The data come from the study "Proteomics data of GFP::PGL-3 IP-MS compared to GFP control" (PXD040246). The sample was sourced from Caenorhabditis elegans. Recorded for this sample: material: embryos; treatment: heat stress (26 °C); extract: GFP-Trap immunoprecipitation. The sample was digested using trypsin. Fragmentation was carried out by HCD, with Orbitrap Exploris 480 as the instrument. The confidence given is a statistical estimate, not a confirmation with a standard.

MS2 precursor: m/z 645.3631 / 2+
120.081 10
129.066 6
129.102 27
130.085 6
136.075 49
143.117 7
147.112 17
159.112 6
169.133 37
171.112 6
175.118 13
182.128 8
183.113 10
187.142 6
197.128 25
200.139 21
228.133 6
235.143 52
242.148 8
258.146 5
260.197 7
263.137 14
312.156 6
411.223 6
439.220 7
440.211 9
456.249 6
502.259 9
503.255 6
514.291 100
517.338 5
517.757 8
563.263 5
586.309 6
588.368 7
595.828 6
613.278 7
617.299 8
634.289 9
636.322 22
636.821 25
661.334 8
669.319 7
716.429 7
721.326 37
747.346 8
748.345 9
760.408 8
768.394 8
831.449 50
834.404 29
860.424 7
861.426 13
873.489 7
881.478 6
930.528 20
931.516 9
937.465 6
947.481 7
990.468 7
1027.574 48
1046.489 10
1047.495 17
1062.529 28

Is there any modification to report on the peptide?
No, none.

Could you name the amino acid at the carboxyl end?
Lysine [K].

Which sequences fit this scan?
1. VYPVDQASAVLK [90%]

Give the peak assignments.
mz,ion
129.10,y_1-H2O
130.09,y_1-NH3
136.08,Y immonium
143.12,internal AV-CO
147.11,y_1
169.13,internal PV-CO
171.11,internal AV
197.13,internal PV
235.14,a_2
258.15,internal SAV
260.20,y_2
263.14,b_2
312.16,internal PVD
440.21,internal PVDQ
514.29,y_10^2
517.34,y_5
588.37,y_6
595.83,y_11^2
716.43,y_7
831.45,y_8
860.42,b_8
930.53,y_9
1027.57,y_10

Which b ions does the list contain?
b2 and b8.